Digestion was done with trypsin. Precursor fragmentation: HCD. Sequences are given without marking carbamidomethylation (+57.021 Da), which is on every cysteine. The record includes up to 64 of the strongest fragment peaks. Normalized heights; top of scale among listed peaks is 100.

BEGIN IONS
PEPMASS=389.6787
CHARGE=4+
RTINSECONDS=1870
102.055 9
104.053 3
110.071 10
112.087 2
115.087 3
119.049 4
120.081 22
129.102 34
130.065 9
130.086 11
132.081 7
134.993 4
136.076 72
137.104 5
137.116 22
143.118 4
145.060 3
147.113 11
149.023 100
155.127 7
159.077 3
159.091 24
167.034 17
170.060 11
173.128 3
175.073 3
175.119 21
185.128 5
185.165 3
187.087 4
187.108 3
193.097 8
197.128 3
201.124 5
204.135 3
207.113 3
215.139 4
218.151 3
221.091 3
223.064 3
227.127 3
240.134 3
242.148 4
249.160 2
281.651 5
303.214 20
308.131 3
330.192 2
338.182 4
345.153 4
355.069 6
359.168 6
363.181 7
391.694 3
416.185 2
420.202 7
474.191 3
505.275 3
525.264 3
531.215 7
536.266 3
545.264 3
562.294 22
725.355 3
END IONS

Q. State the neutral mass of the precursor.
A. 1554.686 Da [(m/z − 1.00728) × 4].

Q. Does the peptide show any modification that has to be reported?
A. No modifications to list.

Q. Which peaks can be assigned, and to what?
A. 175.12 is y1, 303.21 is y2, 505.28 is y4, 562.29 is y5, 281.65 is y5^2, 725.36 is y6, 363.18 is y6^2, 391.69 is y7^2, 420.20 is y8^2, 359.17 is b3, 474.19 is b4, 531.22 is b5, 545.26 is y5-17, 175.07 is a2, 112.09 is imm R-17, 136.08 is imm Y, 159.09 is imm W

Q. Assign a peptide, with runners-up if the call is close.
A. DSRDGWGGYGSDKR
Confidence: very strong, 99%